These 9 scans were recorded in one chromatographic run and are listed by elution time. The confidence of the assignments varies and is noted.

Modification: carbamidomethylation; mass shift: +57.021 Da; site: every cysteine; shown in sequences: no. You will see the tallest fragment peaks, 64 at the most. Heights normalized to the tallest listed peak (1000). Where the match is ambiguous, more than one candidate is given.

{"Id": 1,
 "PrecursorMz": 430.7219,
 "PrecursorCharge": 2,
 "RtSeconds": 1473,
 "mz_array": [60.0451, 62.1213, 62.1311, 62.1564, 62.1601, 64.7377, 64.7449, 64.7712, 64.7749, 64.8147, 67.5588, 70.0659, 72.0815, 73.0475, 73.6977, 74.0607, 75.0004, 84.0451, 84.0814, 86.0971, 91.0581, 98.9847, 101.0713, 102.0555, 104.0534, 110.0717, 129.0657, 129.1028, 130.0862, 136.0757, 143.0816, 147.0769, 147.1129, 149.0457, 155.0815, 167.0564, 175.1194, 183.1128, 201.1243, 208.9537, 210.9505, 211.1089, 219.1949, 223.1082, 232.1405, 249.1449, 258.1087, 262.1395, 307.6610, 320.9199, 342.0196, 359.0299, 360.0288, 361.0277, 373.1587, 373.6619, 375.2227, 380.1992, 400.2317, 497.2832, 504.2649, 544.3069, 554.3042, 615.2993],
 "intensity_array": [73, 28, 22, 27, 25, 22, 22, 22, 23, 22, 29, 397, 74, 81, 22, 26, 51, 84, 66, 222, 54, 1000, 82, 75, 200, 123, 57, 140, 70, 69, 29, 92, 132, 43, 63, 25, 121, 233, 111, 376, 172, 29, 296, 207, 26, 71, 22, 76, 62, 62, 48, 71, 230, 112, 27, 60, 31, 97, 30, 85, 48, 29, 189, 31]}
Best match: QVEEIDK
Estimated confidence: 40%
Lower-ranked matches: EVQELDK, probability 25%
More than one peptide fits the precursor and some of the fragments.
Fragment annotation (best match): {"72.0815": "imm V", "84.0451": "imm E-18", "84.0814": "imm K-17", "86.0971": "imm L/I", "101.0713": "a_1", "102.0555": "imm E", "129.1028": "y_1-18", "130.0862": "y_1-17", "147.1129": "y_1", "211.1089": "b_2-17", "262.1395": "y_2", "375.2227": "y_3", "504.2649": "y_4", "615.2993": "y_5-18"}

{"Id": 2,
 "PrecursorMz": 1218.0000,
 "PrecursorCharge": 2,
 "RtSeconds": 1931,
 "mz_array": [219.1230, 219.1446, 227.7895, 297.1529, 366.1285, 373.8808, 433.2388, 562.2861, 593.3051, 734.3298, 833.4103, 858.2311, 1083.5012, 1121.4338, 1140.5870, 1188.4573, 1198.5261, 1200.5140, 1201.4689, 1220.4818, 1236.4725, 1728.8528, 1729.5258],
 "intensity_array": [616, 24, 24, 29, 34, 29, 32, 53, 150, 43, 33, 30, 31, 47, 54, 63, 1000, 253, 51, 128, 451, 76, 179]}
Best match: unidentified

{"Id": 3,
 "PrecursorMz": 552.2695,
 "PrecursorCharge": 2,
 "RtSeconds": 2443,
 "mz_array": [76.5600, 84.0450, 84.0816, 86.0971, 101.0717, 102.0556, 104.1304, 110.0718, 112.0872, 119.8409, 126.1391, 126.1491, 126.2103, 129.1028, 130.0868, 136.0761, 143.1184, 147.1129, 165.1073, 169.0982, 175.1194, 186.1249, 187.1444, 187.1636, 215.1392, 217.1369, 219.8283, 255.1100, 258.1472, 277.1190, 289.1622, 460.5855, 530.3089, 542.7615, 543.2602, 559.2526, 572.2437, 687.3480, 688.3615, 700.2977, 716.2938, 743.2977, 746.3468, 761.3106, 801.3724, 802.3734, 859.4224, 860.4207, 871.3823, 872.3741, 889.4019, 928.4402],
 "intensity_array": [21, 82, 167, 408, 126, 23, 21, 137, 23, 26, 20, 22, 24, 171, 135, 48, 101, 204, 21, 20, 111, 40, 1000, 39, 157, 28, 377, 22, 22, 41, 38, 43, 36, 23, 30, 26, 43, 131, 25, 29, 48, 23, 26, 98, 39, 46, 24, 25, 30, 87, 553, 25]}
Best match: not identified

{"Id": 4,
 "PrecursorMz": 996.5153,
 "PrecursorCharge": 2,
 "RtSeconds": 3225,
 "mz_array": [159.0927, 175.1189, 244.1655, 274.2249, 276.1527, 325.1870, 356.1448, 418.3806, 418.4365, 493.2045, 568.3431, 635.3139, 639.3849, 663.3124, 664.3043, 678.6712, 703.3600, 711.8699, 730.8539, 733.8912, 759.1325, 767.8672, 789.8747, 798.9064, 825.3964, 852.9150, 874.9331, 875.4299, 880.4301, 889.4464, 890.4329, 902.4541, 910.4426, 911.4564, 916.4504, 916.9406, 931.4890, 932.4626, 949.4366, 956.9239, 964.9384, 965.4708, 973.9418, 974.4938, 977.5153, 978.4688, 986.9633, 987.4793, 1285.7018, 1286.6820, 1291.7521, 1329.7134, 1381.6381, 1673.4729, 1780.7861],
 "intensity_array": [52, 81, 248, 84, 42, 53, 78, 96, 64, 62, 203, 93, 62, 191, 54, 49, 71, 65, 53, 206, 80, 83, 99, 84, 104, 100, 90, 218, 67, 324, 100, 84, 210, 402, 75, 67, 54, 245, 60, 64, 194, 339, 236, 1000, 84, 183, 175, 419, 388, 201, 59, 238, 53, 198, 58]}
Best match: none found

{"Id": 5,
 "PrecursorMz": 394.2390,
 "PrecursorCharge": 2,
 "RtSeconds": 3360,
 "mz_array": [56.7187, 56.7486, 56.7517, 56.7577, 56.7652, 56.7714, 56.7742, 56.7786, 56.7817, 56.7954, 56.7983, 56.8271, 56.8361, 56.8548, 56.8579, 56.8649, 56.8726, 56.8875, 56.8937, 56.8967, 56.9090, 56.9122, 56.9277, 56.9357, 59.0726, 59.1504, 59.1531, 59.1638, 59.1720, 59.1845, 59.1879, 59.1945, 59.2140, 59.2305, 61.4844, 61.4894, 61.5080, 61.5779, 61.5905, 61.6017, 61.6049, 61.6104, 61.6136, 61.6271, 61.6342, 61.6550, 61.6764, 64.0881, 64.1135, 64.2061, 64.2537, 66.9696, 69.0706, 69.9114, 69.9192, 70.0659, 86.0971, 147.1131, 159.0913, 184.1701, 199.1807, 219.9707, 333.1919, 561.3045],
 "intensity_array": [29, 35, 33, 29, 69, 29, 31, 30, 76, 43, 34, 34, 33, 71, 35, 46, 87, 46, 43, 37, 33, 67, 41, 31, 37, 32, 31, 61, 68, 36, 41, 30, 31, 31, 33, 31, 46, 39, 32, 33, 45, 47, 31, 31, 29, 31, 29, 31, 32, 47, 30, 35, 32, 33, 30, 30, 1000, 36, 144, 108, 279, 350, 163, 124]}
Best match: not identified

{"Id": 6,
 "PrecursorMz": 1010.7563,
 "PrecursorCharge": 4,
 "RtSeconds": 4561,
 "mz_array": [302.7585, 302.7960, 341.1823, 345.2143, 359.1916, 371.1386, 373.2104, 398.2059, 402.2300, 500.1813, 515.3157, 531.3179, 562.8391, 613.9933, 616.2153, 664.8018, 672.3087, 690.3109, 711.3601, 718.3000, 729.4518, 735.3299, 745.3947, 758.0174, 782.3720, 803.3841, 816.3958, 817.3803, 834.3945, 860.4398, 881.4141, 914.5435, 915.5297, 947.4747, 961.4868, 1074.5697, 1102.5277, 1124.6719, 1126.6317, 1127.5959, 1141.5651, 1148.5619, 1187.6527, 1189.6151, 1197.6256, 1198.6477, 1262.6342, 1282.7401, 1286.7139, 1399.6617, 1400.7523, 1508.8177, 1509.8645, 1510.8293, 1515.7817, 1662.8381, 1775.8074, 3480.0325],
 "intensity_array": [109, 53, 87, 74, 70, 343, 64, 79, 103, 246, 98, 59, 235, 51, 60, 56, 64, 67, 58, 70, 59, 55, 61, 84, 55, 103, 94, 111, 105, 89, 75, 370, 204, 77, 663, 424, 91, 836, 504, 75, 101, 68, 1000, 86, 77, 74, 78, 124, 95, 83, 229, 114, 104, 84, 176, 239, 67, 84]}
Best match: not identified

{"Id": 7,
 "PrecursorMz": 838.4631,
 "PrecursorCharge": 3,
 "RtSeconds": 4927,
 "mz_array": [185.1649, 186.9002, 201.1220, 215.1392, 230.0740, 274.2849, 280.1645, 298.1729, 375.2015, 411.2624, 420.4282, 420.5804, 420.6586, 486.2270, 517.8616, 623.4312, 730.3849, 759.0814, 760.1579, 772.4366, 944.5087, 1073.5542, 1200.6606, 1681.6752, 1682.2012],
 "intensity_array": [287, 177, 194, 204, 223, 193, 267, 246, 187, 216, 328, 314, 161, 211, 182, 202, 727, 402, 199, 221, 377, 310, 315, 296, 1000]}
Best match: unknown

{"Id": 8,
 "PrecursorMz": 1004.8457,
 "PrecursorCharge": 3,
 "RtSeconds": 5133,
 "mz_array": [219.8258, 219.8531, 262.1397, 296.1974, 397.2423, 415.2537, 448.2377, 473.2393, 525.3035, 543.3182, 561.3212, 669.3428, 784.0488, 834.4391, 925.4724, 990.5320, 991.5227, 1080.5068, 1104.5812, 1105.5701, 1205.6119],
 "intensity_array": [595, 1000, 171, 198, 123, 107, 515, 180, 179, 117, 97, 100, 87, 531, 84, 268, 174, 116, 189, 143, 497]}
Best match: VTLTQPFLDITNYDWTNGVCILSVDK
Estimated confidence: 90%
PTMs: only the fixed ones
Calculated mass: 3011.4950 Da
Fragment annotation: {"262.1397": "y_2", "296.1974": "b_3-18", "397.2423": "b_4-18", "415.2537": "b_4", "448.2377": "y_4", "473.2393": "PFLD internal", "525.3035": "b_5-18", "543.3182": "b_5", "561.3212": "y_5", "834.4391": "y_7", "990.5320": "y_9", "1104.5812": "y_10", "1205.6119": "y_11"}

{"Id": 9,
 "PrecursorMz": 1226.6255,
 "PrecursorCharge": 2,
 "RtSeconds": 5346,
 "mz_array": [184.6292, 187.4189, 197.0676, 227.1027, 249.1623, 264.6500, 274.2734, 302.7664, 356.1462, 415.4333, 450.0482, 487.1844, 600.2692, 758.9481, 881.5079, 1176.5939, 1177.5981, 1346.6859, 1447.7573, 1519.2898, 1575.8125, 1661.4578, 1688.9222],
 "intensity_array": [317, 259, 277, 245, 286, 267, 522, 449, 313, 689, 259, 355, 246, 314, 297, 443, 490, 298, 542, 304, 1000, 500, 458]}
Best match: unassigned

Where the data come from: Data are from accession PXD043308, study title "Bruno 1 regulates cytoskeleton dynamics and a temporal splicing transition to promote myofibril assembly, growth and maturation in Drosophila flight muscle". The sample is from Drosophila melanogaster. Dissected flight muscle (30 flies per sample) processed with iST kit (trypsin); peptides separated on 25 cm C18 nanoLC column, 100 min gradient; Q Exactive HF, data-dependent top-10 acquisition, label-free. Conditions of this sample: material: flight muscle. Proteolytic enzyme: trypsin. Note that the data were acquired on Q Exactive HF with HCD fragmentation.